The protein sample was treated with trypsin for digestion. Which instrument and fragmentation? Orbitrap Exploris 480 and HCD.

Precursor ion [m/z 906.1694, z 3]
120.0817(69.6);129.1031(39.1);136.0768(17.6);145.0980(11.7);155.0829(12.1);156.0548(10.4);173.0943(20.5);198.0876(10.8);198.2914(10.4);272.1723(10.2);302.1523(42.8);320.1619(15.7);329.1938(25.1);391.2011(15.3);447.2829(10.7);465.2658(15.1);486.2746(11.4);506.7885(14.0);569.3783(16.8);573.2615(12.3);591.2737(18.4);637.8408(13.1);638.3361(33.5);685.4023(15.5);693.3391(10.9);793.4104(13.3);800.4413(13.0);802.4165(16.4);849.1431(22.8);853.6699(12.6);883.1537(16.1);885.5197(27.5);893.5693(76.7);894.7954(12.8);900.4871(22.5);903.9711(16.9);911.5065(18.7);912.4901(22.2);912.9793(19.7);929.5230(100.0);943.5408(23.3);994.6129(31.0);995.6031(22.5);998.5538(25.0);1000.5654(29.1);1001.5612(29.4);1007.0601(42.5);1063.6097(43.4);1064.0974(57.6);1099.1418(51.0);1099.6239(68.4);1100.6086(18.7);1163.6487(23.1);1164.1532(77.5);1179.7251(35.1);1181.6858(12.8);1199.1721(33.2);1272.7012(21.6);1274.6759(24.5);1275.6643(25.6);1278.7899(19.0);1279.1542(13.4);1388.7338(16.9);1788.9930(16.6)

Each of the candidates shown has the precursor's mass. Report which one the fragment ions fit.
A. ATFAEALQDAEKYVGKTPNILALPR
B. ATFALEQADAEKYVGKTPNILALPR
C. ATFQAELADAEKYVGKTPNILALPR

Answer: A

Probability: 0.99
Identified fragments:
120.0817,imm(F)
136.0768,imm(Y)
145.0980,a2
155.0829,b2-H2O
173.0943,b2
272.1723,y2
302.1523,b3-H2O
320.1619,b3
391.2011,b4
447.2829,y8(2+)
569.3783,y5
573.2615,b6-H2O
591.2737,b6
885.5197,y16(2+)
893.5693,y8
900.4871,parent-NH3(3+)
994.6129,y9
998.5538,y18-NH3(2+)
1007.0601,y18(2+)
1063.6097,y19(2+)
1099.1418,y20(2+)
1163.6487,y21(2+)
1179.7251,y11
1199.1721,y22(2+)
1272.7012,y23(2+)
1278.7899,y12